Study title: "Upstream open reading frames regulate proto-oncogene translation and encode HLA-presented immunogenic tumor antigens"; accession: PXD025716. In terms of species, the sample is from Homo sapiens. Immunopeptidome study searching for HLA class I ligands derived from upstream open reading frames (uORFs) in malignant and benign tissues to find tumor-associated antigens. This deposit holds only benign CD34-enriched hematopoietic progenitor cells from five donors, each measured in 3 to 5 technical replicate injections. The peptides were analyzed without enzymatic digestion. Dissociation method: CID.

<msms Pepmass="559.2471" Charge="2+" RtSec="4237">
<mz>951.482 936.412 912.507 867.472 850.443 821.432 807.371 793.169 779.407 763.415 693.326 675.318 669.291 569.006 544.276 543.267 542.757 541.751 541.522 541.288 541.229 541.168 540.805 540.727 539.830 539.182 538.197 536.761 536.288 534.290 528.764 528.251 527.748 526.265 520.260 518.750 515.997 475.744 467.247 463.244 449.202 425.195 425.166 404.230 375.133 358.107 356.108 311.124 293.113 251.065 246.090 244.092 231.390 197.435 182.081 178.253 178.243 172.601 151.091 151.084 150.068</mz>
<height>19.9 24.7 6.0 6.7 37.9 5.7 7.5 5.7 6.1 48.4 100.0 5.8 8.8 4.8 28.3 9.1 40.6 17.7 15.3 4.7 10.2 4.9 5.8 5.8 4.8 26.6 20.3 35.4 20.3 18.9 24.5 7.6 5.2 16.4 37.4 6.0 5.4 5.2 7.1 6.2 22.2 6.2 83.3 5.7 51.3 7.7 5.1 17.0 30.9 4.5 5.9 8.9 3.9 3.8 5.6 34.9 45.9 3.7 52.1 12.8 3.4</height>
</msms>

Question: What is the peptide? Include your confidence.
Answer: ATEFIMNEY
Est. probability: 99%

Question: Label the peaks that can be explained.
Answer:
m/z 182.081: y1
m/z 293.113: y2-H2O
m/z 311.124: y2
m/z 375.133: internal-MNE
m/z 425.166: y3
m/z 449.202: b4
m/z 538.197: y4-H2O
m/z 539.182: y4-NH3
m/z 544.276: b5-H2O
m/z 669.291: y5
m/z 675.318: b6-H2O
m/z 693.326: b6
m/z 807.371: b7
m/z 936.412: b8

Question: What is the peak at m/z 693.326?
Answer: For m/z 693.326, the assignment is b6: the first 6 residues (ATEFIM), charge 1+.

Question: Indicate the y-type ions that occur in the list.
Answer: y1, y2, y3 and y5.